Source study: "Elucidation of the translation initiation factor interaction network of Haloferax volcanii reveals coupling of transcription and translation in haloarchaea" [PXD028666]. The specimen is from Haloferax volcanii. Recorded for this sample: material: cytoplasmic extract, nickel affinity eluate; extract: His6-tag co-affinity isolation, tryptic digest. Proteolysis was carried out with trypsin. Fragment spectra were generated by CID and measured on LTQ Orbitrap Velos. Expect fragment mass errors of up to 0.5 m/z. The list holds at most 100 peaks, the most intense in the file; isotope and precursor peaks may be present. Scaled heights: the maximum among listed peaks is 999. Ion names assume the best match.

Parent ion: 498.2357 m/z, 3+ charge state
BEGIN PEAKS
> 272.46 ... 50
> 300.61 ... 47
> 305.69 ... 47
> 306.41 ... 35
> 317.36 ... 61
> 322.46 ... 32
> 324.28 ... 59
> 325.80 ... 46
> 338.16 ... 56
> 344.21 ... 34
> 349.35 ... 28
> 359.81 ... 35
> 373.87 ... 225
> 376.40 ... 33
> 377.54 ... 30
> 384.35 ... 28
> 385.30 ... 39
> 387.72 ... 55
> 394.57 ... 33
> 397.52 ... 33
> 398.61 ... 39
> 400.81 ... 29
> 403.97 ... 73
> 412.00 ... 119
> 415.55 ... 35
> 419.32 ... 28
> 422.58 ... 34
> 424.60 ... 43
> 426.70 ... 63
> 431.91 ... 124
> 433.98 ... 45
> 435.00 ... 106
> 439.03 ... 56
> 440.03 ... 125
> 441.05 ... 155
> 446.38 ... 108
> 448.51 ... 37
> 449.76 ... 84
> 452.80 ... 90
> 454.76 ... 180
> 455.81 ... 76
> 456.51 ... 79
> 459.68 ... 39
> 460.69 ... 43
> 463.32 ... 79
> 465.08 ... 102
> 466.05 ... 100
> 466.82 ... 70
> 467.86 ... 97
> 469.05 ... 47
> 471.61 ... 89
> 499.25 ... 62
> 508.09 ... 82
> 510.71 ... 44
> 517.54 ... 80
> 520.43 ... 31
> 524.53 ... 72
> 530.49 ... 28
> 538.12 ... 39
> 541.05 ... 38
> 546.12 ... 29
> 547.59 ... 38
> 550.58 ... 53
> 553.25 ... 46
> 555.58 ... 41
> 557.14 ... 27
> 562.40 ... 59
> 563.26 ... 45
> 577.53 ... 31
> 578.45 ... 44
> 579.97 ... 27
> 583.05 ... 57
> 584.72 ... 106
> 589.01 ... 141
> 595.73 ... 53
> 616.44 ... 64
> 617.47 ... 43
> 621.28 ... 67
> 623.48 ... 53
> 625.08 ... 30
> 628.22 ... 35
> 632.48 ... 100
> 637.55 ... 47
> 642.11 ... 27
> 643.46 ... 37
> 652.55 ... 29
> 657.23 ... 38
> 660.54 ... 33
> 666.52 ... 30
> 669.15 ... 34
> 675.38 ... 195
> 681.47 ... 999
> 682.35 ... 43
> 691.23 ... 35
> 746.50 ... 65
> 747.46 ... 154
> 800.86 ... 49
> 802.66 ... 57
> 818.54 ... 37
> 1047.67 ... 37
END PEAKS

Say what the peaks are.
317.36 y(3), 446.38 y(4), 632.48 y(6), 747.46 y(7), 818.54 y(8), 562.40 b(4), 675.38 b(5), 746.50 b(6), 373.87 b(6)++, 589.01 b(10)++, 681.47 b(12)++, 454.76 b(12)+++

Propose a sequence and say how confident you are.
RM[+15.9949]EELADDAEGKI, 0.99